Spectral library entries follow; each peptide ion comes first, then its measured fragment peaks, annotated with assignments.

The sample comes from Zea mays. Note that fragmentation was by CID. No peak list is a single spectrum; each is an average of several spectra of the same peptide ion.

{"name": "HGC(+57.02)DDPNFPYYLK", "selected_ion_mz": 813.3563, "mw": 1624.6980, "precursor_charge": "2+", "Mz": [260.1906, 355.1141, 423.2551, 424.1763, 470.1365, 520.6898, 585.1637, 683.3657, 796.2571, 804.3437, 830.4349, 915.3270, 943.3209, 966.4373, 1041.5256, 1156.5526, 1203.4349, 1366.4982], "i": [16, 10, 17, 12, 23, 13, 100, 70, 28, 33, 13, 13, 71, 28, 57, 9, 16, 10], "assignment": ["y2", "b3", "y3", "int. PYY", "b4", "b9++", "b5", "y5", "b7", "precursor-H2O++", "y6", "a8", "b8", "", "y8", "y9", "b10", "b11"]}
Assignment confidence: very strong

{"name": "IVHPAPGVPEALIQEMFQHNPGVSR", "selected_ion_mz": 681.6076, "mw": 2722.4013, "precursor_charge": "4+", "Mz": [298.1337, 350.2108, 383.2233, 411.2160, 515.2864, 518.2995, 534.7858, 586.7788, 591.3278, 629.3269, 645.9740, 651.2950, 651.6507, 672.3723, 706.3177, 706.8186, 707.8131, 715.3265, 743.4459, 766.3851, 771.4401, 771.8695, 781.4018, 828.4086, 863.9234, 894.4429, 928.4506, 976.9738, 977.4746, 1041.5115], "i": [9, 17, 7, 8, 31, 14, 11, 9, 10, 18, 8, 12, 53, 48, 9, 13, 10, 26, 19, 25, 100, 43, 9, 14, 25, 12, 15, 17, 23, 9], "assignment": ["int. PEA", "b3", "", "int. PEAL", "y5", "b5", "b11++", "y10++", "b12++", "y6", "", "y11++", "y17+++", "b7", "y12-H2O++", "y12-NH3++", "", "y12++", "a8", "y7", "b8", "y13++", "", "y14++", "y15++", "y8", "y16++", "y17++", "y17++ isotope", "y9"]}
Assignment confidence: very strong